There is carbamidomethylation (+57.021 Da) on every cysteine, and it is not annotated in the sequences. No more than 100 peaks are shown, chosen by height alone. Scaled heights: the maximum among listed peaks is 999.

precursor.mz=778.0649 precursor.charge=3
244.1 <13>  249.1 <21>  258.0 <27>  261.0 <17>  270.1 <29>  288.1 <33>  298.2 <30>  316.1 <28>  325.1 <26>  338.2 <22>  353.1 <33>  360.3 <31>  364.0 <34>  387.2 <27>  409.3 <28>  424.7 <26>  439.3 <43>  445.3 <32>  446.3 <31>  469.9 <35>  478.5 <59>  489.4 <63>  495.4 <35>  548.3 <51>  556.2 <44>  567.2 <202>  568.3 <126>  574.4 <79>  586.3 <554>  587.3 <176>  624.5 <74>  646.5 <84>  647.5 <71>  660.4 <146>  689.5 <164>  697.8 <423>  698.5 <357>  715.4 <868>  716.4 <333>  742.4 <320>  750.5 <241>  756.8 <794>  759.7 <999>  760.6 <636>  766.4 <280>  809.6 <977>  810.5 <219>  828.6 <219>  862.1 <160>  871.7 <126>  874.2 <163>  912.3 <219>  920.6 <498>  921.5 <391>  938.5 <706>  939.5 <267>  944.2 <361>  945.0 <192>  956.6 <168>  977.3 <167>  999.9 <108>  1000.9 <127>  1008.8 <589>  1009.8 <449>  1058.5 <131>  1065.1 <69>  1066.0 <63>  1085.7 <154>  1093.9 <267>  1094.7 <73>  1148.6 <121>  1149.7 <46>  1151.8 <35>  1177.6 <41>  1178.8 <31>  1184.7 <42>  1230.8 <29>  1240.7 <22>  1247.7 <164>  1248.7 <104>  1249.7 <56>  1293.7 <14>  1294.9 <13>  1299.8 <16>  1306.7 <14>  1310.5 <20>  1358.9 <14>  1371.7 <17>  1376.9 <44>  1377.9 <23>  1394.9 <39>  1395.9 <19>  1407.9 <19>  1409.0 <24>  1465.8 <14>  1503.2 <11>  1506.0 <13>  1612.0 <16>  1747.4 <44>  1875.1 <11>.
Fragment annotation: 809.6 b14++ | 715.4 y7 | 938.5 b8 | 586.3 y6 | 697.8 y13++ | 716.4 y7 13C | 939.5 b8 13C | 1093.9 b20++ | 828.6 y8 | 587.3 y6 13C | 956.6 y9 | 1247.7 b11 | 874.2 b15++ | 1085.7 y10 | 1058.5 b19++ | 1148.6 b10 | 1248.7 b11 13C | 624.5 b11++ | 489.4 y5 | 548.3 b5 | 1149.7 b10 13C | 1184.7 y11 | 1394.9 y13 | 360.3 y4 | 249.1 b2 | 1395.9 y13 13C
Best hit: TM(ox)LGENLYPLVEQLEPEAAAK 99%
Elemental formula: C103H166N24O35S | Mass error: +2.6 ppm | Matched intensity: 39% | Measured neutral mass: 2331.173 Da | Stretches of unproven order: T1-M2, L3-E5, N6-Y8, P9-L10

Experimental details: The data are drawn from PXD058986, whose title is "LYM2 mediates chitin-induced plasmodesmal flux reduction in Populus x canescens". Organism(s): Populus tremula x Populus alba. Sample details: strain: INRA 717-1B4; material: leaf; extract: chitin bead affinity pull-down, SDS-PAGE gel slice in-gel tryptic digest. Protease: trypsin. Instrument used: LTQ Orbitrap Velos. Fragment m/z values are accurate only to about 0.5.